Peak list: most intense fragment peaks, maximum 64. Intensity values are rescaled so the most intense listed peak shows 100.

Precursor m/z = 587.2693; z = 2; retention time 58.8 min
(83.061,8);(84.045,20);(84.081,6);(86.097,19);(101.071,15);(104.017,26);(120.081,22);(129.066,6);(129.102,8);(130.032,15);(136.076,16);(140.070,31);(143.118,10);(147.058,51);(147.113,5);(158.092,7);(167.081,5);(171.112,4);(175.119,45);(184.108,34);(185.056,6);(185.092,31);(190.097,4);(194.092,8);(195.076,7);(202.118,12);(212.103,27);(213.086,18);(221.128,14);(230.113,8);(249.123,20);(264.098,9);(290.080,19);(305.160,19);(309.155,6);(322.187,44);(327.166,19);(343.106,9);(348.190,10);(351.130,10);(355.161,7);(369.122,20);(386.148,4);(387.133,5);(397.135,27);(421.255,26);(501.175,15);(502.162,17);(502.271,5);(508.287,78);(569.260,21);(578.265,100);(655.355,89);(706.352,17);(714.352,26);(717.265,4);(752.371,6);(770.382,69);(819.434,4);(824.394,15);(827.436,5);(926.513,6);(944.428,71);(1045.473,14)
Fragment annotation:
578.265 → precursor-H2O^2
655.355 → y5
508.287 → y4
944.428 → y7
770.382 → y6
175.119 → y1
322.187 → y2
212.103 → b2-H2O
421.255 → y3
120.081 → F immonium
84.045 → Q-NH3 immonium
290.080 → internal C[+71.0371]D
305.160 → y2-NH3
213.086 → b2-NH3
502.162 → b4-NH3
501.175 → b4-H2O
101.071 → a1
1045.473 → y8
202.118 → a2
230.113 → b2
158.092 → y1-NH3
752.371 → y6-H2O
387.133 → b3-NH3
386.148 → b3-H2O
Rank 1: QTC[+71.0371]DFSVFR, probability 0.90
Modified residues: propionamide on C3 | Calculated mass: 1172.5284 Da | Precursor mass error: -3.7 ppm | Share of listed intensity explained: 57% | Cleavages seen: 8 of 8 | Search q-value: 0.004 | Protein match: Dipeptidyl-peptidase (PBR_0035, D8DXK2) | Location: 222-230 | Taxon: Segatella baroniae | Neutral mass: 1172.524 Da | Stretches of unproven order: none

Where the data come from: organism=Segatella baroniae B14. The sample: strain: B14; material: cells; medium: M2-B. Proteins were subjected to digestion with trypsin. Measured on Q Exactive HF (HCD).